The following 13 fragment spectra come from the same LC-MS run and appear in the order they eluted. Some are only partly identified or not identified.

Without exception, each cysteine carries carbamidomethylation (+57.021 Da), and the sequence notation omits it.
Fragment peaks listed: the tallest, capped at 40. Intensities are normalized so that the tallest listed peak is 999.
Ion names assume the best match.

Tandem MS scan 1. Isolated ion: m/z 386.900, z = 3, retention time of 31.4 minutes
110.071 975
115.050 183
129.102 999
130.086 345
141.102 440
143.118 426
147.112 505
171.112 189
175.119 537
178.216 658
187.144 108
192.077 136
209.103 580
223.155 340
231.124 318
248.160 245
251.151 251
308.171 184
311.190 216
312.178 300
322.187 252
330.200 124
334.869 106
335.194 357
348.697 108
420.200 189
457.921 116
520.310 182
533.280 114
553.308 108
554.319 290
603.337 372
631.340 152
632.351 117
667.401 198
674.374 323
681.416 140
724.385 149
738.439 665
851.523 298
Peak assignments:
110.071 → Imm-H
143.118 → a2
171.112 → b2
175.119 → y1
308.171 → b3
312.178 → y2
322.187 → int(AHL)
330.200 → y7^3
554.319 → y3
667.401 → y4
738.439 → y5
851.523 → y6
Proposed peptide: VAHLALK(gg)HR (0.99)
Elemental formula: C51H87N19O12
Share of listed intensity explained: 36%
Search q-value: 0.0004

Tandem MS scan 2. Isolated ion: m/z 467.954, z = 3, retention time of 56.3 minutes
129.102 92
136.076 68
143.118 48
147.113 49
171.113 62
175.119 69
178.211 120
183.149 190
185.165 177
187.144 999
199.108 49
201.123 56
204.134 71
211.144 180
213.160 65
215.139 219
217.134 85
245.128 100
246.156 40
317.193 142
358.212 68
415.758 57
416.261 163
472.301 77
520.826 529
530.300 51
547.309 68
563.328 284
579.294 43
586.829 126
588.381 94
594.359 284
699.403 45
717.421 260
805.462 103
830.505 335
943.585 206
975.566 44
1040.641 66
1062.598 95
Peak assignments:
129.102 → y1-H2O
147.113 → y1
183.149 → int(PL-CO)
187.144 → a2
211.144 → int(PL)
215.139 → b2
217.134 → int(FP-CO)
245.128 → int(FP)
358.212 → int(LFP)
415.758 → y6^2
472.301 → y7^2
520.826 → y8^2
588.381 → y4
594.359 → y9^2
699.403 → y5-H2O
717.421 → y5
830.505 → y6
943.585 → y7
1040.641 → y8
Proposed peptide: TLFPLIEAK(gg)KK (0.70); or TLFPLIEAKK(gg)K (0.30)
The fragments leave the site open.
Organism: Homo sapiens

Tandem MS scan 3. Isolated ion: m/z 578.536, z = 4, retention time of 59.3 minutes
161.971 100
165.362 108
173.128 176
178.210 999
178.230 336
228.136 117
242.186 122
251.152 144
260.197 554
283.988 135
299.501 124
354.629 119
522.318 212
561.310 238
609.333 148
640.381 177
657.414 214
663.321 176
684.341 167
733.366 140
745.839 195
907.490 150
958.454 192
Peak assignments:
242.186 → y2-H2O
260.197 → y2
609.333 → y5
684.341 → y16^3
745.839 → b11^2
Proposed peptide: M(ox)LK(gg)DKFNECGHVLYADIK (0.30); or M(ox)LKDK(gg)FNECGHVLYADIK (0.30)
The fragments leave the site open.

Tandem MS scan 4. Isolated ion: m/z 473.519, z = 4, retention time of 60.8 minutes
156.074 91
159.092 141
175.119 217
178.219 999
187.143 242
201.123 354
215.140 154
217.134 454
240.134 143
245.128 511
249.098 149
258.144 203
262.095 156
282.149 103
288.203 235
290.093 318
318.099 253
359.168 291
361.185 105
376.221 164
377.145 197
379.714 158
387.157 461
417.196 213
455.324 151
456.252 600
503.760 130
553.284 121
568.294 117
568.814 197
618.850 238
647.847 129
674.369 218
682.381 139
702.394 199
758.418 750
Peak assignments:
159.092 → Imm-W
187.143 → a2
215.140 → b2
258.144 → y2-NH3
376.221 → y3
379.714 → y6^2
503.760 → y8-NH3^2
568.814 → y9^2
682.381 → y11^2
758.418 → y6
Proposed peptide: LTAK(gg)QVLQHPWVTQK (0.90)
Elemental formula: C86H139N25O23
Share of listed intensity explained: 24%
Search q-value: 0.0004
Organism: Homo sapiens

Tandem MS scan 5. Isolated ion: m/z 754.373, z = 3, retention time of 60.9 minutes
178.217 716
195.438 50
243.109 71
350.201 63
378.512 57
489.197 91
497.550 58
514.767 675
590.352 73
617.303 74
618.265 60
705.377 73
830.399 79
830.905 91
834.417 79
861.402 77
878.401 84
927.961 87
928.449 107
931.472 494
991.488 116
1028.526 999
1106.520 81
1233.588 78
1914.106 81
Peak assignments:
243.109 → int(NQ)
489.197 → b5
514.767 → y10^2
590.352 → y6
617.303 → b10^2
705.377 → y7
834.417 → y8
878.401 → b7
931.472 → y9
991.488 → b8
1028.526 → y10
1233.588 → b10
Proposed peptide: TGSNEFK(gg)LNQPPEDGISSVK (0.90)
Elemental formula: C96H153N27O36
Share of listed intensity explained: 64%
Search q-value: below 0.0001
Organism: Homo sapiens

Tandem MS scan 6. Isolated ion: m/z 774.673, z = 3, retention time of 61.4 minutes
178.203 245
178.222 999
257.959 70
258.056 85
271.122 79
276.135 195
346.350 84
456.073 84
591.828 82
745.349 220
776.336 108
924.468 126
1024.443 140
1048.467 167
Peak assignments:
276.135 → b2
745.349 → y11^2
776.336 → y6
Proposed peptide: FQFSCYPK(gg)CTLHEDYGR (0.60)

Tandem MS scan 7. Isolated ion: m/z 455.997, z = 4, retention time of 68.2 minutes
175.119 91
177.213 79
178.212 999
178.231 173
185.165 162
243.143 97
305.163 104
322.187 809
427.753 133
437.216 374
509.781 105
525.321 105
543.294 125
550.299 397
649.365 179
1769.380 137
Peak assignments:
175.119 → y1
243.143 → b2
305.163 → y2-NH3
322.187 → y2
437.216 → y3
550.299 → y4
649.365 → y5
Proposed peptide: KNPDAK(gg)IYQVLDFR (0.70); or K(gg)NPDAKIYQVLDFR (0.15)
The fragments leave the site open.
Organism: Homo sapiens

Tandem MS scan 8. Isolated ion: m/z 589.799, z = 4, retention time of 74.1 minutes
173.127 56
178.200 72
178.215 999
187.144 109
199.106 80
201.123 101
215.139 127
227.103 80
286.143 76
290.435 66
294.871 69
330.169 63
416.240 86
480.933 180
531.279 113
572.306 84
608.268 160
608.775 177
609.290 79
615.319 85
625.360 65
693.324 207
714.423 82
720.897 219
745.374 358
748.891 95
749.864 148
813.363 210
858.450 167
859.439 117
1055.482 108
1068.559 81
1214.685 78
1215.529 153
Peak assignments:
199.106 → b2-NH3
531.279 → b5
608.268 → y9^2
608.775 → y9^2 13C
693.324 → y11^2
745.374 → b7
749.864 → y12^2
813.363 → y7
858.450 → b8
1215.529 → y9
Proposed peptide: SKDSLVDIIGICK(gg)SYEDATK (0.90)
Elemental formula: C100H166N26O37S
Share of listed intensity explained: 36%
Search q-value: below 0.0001
Organism: Homo sapiens

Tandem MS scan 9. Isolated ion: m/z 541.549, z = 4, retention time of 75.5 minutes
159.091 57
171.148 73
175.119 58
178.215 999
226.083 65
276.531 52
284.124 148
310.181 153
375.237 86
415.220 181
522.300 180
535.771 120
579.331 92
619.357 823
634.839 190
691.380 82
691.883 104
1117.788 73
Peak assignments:
171.148 → a2
175.119 → y1
310.181 → y5^2
375.237 → y3
522.300 → y4
619.357 → y5
634.839 → b10^2
691.380 → b11^2
691.883 → b11^2 13C
Proposed peptide: VVK(gg)QLSSHFQIYPFSLR (0.90)
Elemental formula: C101H155N27O26
Share of listed intensity explained: 49%
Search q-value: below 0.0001
Organism: Homo sapiens

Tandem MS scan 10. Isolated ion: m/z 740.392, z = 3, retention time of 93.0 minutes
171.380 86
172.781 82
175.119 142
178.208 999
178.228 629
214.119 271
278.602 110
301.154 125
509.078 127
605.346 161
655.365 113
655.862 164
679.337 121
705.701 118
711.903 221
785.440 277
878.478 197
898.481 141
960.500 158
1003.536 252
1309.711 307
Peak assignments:
175.119 → y1
214.119 → b2
301.154 → b3
655.365 → y10^2
655.862 → y10^2 13C
711.903 → y11^2
785.440 → y12^2
878.478 → y13^2
1003.536 → y15^2
1309.711 → y10
Proposed peptide: VNSYWFITADHLIEK(gg)LR (0.90)
Elemental formula: C103H155N27O28
Share of listed intensity explained: 43%
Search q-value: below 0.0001
Organism: Homo sapiens

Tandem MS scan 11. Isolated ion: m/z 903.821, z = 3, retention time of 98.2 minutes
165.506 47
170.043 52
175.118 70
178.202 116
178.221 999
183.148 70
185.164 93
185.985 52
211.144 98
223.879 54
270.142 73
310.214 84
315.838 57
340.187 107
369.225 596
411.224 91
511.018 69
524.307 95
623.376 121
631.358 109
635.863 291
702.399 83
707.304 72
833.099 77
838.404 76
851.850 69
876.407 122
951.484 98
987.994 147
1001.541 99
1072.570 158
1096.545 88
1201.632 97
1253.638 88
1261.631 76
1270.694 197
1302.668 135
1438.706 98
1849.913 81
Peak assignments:
175.118 → y1
185.164 → a2
310.214 → b3
340.187 → int(PLE)
369.225 → y3
411.224 → int(PLEA)
524.307 → int(PLEAL)
623.376 → b6
631.358 → y5
702.399 → y6
833.099 → y23^3
1001.541 → y8
1072.570 → y9
1201.632 → y10
1302.668 → y11
Proposed peptide: VLPLEALVTDAGEVTEAGK(gg)AYVPPR (0.90)
Elemental formula: C121H197N31O39
Share of listed intensity explained: 39%
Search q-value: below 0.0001
Organism: Homo sapiens

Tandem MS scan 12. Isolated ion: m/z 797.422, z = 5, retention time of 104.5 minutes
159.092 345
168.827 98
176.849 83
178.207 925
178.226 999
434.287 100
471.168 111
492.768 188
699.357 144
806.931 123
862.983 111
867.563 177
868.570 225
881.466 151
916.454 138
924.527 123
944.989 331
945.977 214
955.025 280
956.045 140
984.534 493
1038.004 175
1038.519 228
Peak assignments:
159.092 → Imm-W
492.768 → y9^2
862.983 → y15^2
944.989 → b16^2
955.025 → y17^2
984.534 → y9
Proposed peptide: KNTPFLYDLVM(ox)THALQWPSLTVQWLPEVTKPEGK (0.60)

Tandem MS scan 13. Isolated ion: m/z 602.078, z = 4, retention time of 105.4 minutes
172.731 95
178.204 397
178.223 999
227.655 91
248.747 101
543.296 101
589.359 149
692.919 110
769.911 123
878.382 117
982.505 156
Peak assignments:
589.359 → y5
769.911 → b13^2
982.505 → y8
Proposed peptide: ITTK(gg)NAFGLHLIDFMSEILK (0.60)

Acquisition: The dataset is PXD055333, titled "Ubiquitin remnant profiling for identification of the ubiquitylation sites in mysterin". The sample analysed here came from Homo sapiens. Experimental condition: strain: HEK293T; material: cells; genotype: mysterin RING finger mutant (H4014N) overexpression; extract: K-ε-GG ubiquitin remnant peptide enrichment. The peptides come from proteins digested with trypsin. The fragmentation method was HCD, and the measurements were made on Orbitrap Fusion Lumos.